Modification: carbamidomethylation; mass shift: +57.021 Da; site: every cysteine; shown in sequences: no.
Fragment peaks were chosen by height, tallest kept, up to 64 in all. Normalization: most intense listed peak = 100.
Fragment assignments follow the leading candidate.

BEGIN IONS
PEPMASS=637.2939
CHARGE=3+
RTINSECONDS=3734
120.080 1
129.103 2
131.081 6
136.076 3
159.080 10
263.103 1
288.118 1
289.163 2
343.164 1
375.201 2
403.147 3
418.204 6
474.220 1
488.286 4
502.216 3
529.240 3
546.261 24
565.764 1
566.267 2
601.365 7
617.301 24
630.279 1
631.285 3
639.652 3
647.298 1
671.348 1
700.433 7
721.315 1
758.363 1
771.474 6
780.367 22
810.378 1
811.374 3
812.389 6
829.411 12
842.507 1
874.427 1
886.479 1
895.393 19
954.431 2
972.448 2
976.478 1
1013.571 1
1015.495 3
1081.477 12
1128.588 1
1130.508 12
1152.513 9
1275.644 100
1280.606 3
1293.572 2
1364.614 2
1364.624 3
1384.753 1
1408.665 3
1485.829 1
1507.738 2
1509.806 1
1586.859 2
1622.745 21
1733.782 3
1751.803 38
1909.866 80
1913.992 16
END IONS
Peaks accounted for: 289.163 [y3 +GGR], 418.204 [y4 +E], 546.261 [y5 +Q], 617.301 [y6 +A], 780.367 [y7 +Y], 895.393 [y8 +D], 1081.477 [y9 +W], 1152.513 [y10 +A], 1280.606 [y11 +K], 1408.665 [y12 +Q], 1507.738 [y13 +V], 1622.745 [y14 +D], 1751.803 [y15 +E], 288.118 [b3 +SAE], 403.147 [b4 +D], 502.216 [b5 +V], 630.279 [b6 +Q], 758.363 [b7 +K], 829.411 [b8 +A], 1015.495 [b9 +W], 1130.508 [b10 +D], 565.764 [b10 2+], 1293.572 [b11 +Y], 647.298 [b11 2+], 1364.614 [b12 +A], 811.374 [b14 2+ +QE], 529.240 [y5-NH3], 1733.782 [y15-H2O], 812.389 [b8-NH3], 131.081 [a2], 474.220 [a5], 631.285 [p-H2O 3+], 1909.866 [p], 343.164 [internal DVQ], 136.076 [Imm-Y]
Peptide candidates: {"SAEDVQKAWDYAQEGGR": "very high"}
Mods: none; Formula: C81H120N24O30; Calculated mass: 1908.8602 Da; Precursor mass error: -0.2 ppm

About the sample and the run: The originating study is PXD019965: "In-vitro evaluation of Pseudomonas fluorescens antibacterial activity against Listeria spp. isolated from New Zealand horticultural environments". The sample comes from Pseudomonas fluorescens. Digestion protease: trypsin. The instrument was TripleTOF 6600.